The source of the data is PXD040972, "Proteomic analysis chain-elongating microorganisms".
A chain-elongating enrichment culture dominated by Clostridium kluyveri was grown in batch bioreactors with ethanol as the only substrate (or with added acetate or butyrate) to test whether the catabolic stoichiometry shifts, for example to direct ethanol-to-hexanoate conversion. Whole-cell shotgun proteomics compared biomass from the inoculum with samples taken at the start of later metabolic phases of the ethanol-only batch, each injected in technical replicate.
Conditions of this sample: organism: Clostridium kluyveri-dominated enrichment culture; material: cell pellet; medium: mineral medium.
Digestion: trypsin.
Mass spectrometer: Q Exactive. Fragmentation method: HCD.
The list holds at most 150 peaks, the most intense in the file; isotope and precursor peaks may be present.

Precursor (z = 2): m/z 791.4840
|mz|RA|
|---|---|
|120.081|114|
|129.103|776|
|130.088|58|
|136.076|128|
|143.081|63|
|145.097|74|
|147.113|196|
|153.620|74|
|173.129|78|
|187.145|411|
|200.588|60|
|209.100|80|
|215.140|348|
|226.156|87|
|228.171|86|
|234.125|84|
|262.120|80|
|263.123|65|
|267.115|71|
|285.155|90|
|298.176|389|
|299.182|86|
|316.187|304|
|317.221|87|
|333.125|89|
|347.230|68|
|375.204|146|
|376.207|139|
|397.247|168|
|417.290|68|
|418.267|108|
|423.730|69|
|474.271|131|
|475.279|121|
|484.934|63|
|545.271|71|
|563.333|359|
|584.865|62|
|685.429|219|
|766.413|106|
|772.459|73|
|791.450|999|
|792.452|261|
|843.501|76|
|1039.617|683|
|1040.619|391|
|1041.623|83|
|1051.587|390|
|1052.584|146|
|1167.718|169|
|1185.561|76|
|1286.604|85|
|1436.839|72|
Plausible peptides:
1. TITVKPVASPGIATVK (0.99)
Modified residues: none
Molecular formula: C72H128N18O21
Theoretical neutral mass: 1580.9501 Da
Matched intensity: 51%
Order not fixed by the main ion series: T1-I2, P6-V7, P10-I12, T14-V15
Annotated peaks:
| m/z | ion |
|---|---|
| 129.10 | y_1-H2O |
| 1039.62 | y_11 |
| 187.15 | a_2 |
| 1040.62 | y_11 13C |
| 298.18 | b_3-H2O |
| 215.14 | b_2 |
| 316.19 | b_3 |
| 685.43 | y_7 |
| 147.11 | y_1 |
| 1167.72 | y_12 |
| 397.25 | b_4-H2O |
| 418.27 | y_4 |
| 226.16 | internal KP |
| 299.18 | b_3-H2O 13C |
| 228.17 | y_2-H2O |
| 1041.62 | y_11 13C2 |
| 843.50 | y_9 |
| 772.46 | y_8 |
| 347.23 | y_3 |
| 130.09 | y_1-NH3 |